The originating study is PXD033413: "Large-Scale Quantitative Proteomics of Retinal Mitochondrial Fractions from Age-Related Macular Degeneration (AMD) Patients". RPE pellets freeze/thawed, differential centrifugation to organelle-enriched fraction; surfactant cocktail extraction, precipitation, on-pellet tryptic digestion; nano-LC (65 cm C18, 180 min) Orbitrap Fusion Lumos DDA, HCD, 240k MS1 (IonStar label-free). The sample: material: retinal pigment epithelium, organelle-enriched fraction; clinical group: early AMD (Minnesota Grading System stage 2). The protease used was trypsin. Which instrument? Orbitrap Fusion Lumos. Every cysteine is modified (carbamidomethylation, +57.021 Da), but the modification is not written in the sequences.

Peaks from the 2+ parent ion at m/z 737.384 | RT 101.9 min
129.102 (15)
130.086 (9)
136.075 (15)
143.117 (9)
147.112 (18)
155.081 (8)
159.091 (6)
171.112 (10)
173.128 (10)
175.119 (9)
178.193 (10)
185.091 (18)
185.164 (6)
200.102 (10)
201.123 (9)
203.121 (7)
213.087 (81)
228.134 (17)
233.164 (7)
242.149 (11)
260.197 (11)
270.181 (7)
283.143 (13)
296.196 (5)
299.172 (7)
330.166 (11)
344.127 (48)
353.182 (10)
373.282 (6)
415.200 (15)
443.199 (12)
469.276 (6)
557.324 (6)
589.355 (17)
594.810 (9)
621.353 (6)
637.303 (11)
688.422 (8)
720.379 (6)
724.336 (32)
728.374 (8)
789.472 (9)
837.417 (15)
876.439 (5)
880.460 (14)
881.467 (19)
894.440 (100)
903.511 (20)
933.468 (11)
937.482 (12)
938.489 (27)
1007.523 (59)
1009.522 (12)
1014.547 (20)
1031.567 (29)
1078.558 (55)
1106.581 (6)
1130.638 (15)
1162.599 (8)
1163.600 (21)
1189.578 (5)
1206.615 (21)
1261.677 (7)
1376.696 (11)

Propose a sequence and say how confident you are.
1) PDMVQNTVSELIK (confidence 0.99)

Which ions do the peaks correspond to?
129.102 (y1-H2O), 130.086 (y1-NH3), 147.112 (y1), 185.091 (a2), 213.087 (b2), 260.197 (y2), 330.166 (SEL internal), 344.127 (b3), 373.282 (y3), 415.200 (a4), 443.199 (b4), 589.355 (y5), 688.422 (y6), 728.374 (parent-H2O 2+), 789.472 (y7), 903.511 (y8), 1014.547 (y9-NH3), 1031.567 (y9), 1130.638 (y10), 1261.677 (y11), 1376.696 (y12)

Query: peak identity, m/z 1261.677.
The signal at m/z 1261.677 is annotated y11: the last 11 residues (MVQNTVSELIK), charge 1+.

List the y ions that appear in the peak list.
y1, y2, y3, y5, y6, y7, y8, y9, y10, y11 and y12.

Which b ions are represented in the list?
b2, b3 and b4.